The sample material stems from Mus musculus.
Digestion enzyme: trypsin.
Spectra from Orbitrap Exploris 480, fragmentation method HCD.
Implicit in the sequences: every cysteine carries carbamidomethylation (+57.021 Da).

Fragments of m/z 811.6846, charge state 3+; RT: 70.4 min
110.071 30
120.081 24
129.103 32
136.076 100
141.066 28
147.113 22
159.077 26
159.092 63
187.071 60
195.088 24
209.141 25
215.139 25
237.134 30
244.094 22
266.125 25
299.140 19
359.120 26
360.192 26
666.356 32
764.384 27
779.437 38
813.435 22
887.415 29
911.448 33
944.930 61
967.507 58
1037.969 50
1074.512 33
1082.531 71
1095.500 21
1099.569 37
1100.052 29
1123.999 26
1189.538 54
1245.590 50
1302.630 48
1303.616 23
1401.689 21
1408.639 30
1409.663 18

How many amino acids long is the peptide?
Its length is 21 residues.

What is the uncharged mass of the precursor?
2432.032 Da = 3 × (m/z − 1.00728).

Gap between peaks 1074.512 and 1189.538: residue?
The difference is 115.026, which corresponds to aspartate (D), residue mass 115.027.

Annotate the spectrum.
y1 = 147.113; y7 = 764.384; y8 = 911.448; y9 = 1074.512; y10 = 1189.538; y11 = 1302.630; y12 = 1401.689; y15^2 = 887.415; y16^2 = 944.930; y17^2 = 1037.969; y19^2 = 1123.999; b2 = 187.071; b3 = 244.094; b4 = 359.120; y1-18 = 129.103; a2 = 159.077; F immonium = 120.081; Y immonium = 136.076; W immonium = 159.092

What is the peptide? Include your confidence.
ADGDWDDQEVLDYFSDKESAK
Estimated probability: 99%
Not ruled out: none close
Probably mixed in: LTYYDGMIQLSYR [z=2] - b2 = 215.139; y5 = 666.356; y8 = 967.507; y9 = 1082.531; y10 = 1245.590